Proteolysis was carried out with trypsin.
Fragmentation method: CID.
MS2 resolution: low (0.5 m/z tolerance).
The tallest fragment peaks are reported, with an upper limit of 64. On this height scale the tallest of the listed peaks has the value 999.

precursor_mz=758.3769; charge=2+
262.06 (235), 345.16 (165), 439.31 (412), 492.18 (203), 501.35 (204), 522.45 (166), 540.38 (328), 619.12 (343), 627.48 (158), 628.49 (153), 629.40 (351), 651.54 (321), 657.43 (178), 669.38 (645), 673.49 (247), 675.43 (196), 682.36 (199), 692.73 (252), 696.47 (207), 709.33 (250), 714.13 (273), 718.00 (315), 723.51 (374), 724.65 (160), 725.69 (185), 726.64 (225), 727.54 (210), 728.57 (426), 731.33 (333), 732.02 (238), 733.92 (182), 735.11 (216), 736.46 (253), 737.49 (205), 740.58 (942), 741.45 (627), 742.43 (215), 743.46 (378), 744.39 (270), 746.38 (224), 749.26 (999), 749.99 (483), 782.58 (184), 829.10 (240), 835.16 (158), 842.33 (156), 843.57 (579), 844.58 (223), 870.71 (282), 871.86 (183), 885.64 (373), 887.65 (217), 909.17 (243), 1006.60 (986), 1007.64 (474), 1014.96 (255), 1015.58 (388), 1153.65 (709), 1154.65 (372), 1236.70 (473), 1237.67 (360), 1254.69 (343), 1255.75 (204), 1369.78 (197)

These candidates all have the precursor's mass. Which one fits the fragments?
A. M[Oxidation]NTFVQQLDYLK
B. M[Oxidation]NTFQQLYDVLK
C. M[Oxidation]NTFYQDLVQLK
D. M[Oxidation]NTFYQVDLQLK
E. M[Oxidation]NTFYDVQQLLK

Answer: E

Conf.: 99%
Fragment matches:
parent-H2O 2+ 749.26
y(8) 1006.60
y(9) 1153.65
y(7) 843.57
y(8) M+1 1007.64
y(6) 728.57
b(8) 1015.58
y(9) M+1 1154.65
y(5) 629.40
y(10) 1254.69
b(2) 262.06
y(7) M+1 844.58
y(4) 501.35
y(10) M+1 1255.75
b(4)-H2O 492.18
b(11) 1369.78
b(3)-H2O 345.16